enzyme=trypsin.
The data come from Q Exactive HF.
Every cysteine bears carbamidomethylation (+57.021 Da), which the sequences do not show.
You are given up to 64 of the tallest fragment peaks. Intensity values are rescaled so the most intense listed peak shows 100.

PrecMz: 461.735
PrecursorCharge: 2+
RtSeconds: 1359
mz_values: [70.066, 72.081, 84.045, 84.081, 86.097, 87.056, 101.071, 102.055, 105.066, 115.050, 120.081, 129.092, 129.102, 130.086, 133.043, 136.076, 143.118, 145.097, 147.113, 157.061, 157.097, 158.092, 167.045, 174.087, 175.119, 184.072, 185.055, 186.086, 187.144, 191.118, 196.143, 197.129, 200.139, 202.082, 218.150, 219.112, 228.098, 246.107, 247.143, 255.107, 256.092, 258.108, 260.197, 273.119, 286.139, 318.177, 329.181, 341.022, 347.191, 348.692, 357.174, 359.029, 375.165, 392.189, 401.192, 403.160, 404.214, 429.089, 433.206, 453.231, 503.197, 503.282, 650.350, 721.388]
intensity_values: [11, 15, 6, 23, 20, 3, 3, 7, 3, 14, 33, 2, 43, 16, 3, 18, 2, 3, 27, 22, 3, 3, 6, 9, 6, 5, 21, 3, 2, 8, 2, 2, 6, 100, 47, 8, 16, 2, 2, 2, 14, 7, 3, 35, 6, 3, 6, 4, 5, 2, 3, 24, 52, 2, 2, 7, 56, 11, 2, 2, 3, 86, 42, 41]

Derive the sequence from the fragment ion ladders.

For precursor m/z 461.735 and charge 2+: neutral mass 921.455 Da.

y series, read from the C-terminus, beginning at water plus a proton (19.018):
y1 147.113: +128.095 = K
y2 218.150: +71.037 = A
y3 347.191: +129.041 = E
y4 404.214: +57.023 = G
y5 503.282: +99.068 = V
y6 650.350: +147.068 = F
y7 721.388: +71.038 = A
Interval from the last y ion to the full peptide (MH+): 201.07 = possibly N + S

With a proton (1.007) as the starting point, the b ladder from the N-terminus reads:
b2 202.082: +201.075 = possibly N + S
b3 273.119: +71.037 = A

Together the steps give {201.075}AFVGEAK, with each open stretch written as its mass.

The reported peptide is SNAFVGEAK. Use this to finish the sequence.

201.075 = SN (calculated 201.075)
Calculated mass 921.456 Da; observed 921.455 Da.

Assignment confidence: secure, 99%
Peak identities:
y1: 147.113
y2: 218.150
y3: 347.191
y4: 404.214
y5: 503.282
y6: 650.350
y7: 721.388
b2: 202.082
b3: 273.119
y1-18: 129.102
y1-17: 130.086
y2-18: 200.139
y3-18: 329.181
b2-18: 184.072
b2-17: 185.055
b3-18: 255.107
b3-17: 256.092
b4-17: 403.160
a2: 174.087
internal VG: 157.097
internal NA-28: 158.092
internal NA: 186.086
internal AF-28: 191.118
internal AF: 219.112
internal FV: 247.143
internal GEA: 258.108
internal VGE: 286.139
internal VGEA: 357.174
internal FVGE: 433.206
immonium V: 72.081
immonium E-18: 84.045
immonium K-17: 84.081
immonium N: 87.056
immonium E: 102.055
immonium F: 120.081